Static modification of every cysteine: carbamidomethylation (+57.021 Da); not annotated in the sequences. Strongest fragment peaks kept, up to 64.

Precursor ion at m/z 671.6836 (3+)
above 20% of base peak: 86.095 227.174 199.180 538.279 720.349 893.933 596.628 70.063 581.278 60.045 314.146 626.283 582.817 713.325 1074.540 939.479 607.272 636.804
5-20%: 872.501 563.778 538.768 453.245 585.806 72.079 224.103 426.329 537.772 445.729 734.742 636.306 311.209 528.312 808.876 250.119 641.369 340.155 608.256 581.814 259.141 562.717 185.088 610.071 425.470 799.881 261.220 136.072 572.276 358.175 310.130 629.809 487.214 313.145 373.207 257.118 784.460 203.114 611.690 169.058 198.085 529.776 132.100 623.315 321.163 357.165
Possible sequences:
#1 ILPSGAGQQSPSGLLDGNSSK (90%)
Modified residues: none
Formula: C84H141N25O32
Calculated monoisotopic mass: 2012.0174 Da
Mass error: +5.7 ppm
Matched intensity: 40%
Backbone bonds with an ion: 5 of 20
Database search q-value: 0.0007
Source protein: Putative transcription factor PosF21 (L484_019401, W9SFG5)
Residues: 324-344
Annotated peaks: S immonium 60.05, P immonium 70.06, L/I immonium 86.10, a2 199.18, b2 227.17, internal GQQ 314.15, y9^2+ 445.73, y11^2+ 537.77, y12-H2O^2+ 572.28, y6 607.27, y13-H2O^2+ 636.31, y13-NH3^2+ 636.80, y7 720.35, y19^2+ 893.93, b10 939.48, y11 1074.54

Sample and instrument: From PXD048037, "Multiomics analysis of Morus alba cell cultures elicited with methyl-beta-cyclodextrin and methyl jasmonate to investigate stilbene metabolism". Species of origin: Morus alba. Conditions of this sample: material: suspension culture cells; extract: total protein, phenol extraction, tryptic digest. Proteins were subjected to digestion with trypsin. Acquired on 6550 iFunnel Q-TOF LC/MS with CID.